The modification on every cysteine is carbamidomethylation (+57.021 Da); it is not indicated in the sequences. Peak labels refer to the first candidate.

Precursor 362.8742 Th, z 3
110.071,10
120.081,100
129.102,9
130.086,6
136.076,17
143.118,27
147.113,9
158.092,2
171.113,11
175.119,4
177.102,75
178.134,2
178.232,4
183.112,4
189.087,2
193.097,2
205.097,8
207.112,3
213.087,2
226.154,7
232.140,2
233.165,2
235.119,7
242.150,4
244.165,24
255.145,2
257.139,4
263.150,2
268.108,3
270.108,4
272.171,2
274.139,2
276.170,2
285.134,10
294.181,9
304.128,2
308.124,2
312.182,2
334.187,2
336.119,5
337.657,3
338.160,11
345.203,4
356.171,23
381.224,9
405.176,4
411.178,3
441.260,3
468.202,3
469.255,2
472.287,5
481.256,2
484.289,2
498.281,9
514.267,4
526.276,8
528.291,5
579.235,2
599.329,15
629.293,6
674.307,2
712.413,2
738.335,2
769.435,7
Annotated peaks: 110.071 [imm(H)], 120.081 [imm(F)], 129.102 [y1-H2O], 130.086 [y1-NH3], 143.118 [int. LG-CO], 147.113 [y1], 171.113 [int. LG], 177.102 [a2], 205.097 [b2], 226.154 [y2-H2O], 235.119 [int. HP], 242.150 [int. GLA], 244.165 [y2], 257.139 [int. FH-CO], 285.134 [int. FH], 356.171 [int. AFH], 381.224 [y3], 469.255 [int. LAFH], 528.291 [y4], 599.329 [y5], 712.413 [y6], 769.435 [y7]
Candidate: GFLGLAFHPK, confident, 99%
PTMs: none
Molecular formula: C54H79N13O11
Monoisotopic mass: 1085.6022 Da
Explained intensity: 71%
Bonds covered: 8 of 9
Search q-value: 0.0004
Protein: HHIP-like protein 2 (HHIPL2, Q6UWX4)
Observed mass: 1085.601 Da
Residues the ladder does not order: G1-F2

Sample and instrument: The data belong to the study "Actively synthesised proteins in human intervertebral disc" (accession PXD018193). The sample was sourced from Homo sapiens. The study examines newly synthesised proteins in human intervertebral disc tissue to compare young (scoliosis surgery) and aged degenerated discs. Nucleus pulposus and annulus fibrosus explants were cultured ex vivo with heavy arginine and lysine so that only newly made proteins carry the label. Sample conditions: material: annulus fibrosus; treatment: ex vivo explant culture with heavy arginine and lysine in hypoxia (1% oxygen); time: 7 days; medium: arginine- and lysine-free alpha-MEM with 10% dialysed FBS, Arg6 and Lys4. The protein sample was treated with trypsin for digestion. Acquired on Orbitrap Fusion Lumos with HCD.